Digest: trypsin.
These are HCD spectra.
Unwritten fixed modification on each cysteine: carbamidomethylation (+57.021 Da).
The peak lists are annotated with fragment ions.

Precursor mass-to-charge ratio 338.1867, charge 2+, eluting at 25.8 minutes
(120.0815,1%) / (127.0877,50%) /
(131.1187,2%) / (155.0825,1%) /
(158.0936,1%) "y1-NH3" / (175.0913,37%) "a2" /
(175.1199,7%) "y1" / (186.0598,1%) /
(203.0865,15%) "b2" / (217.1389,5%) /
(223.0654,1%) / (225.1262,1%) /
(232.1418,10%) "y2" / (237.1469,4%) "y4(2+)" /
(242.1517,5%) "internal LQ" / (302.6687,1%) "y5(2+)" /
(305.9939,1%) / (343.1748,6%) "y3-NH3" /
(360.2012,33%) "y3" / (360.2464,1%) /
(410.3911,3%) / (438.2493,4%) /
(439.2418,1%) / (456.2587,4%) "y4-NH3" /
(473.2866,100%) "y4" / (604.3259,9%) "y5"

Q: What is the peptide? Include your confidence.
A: {"AMLQGR": "confident, 99%"}